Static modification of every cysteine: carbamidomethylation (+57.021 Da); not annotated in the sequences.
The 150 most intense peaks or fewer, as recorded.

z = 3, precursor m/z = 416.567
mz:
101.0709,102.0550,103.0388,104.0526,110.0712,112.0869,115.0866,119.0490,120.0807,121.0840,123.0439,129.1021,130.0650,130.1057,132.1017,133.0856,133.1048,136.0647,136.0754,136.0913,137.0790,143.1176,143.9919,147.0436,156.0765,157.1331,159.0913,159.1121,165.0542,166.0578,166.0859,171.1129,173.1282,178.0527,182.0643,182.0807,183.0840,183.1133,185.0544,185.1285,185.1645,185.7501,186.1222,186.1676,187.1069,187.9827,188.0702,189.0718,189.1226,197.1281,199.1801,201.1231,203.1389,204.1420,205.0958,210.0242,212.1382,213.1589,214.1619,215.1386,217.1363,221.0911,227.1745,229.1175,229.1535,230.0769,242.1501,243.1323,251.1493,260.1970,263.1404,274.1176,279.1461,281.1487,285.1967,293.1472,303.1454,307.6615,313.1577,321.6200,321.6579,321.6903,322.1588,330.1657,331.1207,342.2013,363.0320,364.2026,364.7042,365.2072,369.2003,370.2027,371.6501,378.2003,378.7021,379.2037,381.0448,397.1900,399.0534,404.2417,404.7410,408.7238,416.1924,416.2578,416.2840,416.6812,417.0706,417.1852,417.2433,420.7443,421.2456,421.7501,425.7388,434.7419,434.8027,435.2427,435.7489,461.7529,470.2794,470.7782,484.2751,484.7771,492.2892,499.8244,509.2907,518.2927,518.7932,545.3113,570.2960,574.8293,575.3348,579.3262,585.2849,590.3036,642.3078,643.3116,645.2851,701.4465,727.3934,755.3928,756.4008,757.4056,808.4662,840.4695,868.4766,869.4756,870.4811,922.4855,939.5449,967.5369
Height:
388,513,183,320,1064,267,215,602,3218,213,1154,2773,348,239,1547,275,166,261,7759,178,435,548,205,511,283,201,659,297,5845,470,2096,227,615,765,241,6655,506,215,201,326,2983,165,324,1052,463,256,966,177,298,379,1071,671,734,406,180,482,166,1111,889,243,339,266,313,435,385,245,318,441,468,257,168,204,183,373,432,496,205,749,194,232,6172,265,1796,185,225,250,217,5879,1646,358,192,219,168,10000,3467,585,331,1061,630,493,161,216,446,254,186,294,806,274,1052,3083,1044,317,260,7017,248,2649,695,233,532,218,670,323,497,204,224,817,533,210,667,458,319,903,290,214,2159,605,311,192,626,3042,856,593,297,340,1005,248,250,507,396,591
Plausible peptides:
1. YRGAHGIIVVY	99%
Modified residues: none
Elemental formula: C59H90N16O14
Calculated monoisotopic mass: 1246.6822 Da
Bonds covered: 6 of 10
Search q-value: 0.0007
Residues whose order the peaks leave open: Y1-H5
Fragment matches: b7^2+ at 378.2003 | immonium Y at 136.0754 | b8^2+ at 434.7419 | y1 at 182.0807 | b6^2+ at 321.6579 | b7^2+ isotope at 378.7021 | b7 at 755.3928 | internal-IV-CO at 185.1645 | b8^2+ isotope at 435.2427 | b6 at 642.3078 | b6^2+ isotope at 322.1588 | internal-IV at 213.1589 | internal-II-CO at 199.1801 | immonium H at 110.0712 | internal-IV-CO isotope at 186.1676 | b8 at 868.4766 | b7 isotope at 756.4008 | b9^2+ at 484.2751 | a7 at 727.3934 | b6 isotope at 643.3116 | b7 2nd isotope at 757.4056 | b9 at 967.5369 | b7^2+ 2nd isotope at 379.2037 | internal-GI-CO at 143.1176 | y1 isotope at 183.0840 | b5^2+ at 293.1472 | immonium Y isotope at 137.0790 | a9 at 939.5449 | y2 at 281.1487 | b9^2+ isotope at 484.7771 | internal-II at 227.1745 | b5 at 585.2849 | immonium R-NH3 at 112.0869 | b8-H2O^2+ at 425.7388 | b8 2nd isotope at 870.4811 | b8 isotope at 869.4756 | internal-GI at 171.1129 | b2-NH3 at 303.1454 | y2-H2O at 263.1404

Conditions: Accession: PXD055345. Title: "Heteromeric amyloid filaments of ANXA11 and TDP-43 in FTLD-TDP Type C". Material from Homo sapiens was analysed. The sample: material: prefrontal cortex, sarkosyl-insoluble filament extract; clinical group: FTLD-TDP type C; extract: sarkosyl-insoluble, chymotrypsin digest; fraction: 1. The proteins were cleaved with chymotrypsin. Note that the data were acquired on Q Exactive Plus with HCD fragmentation.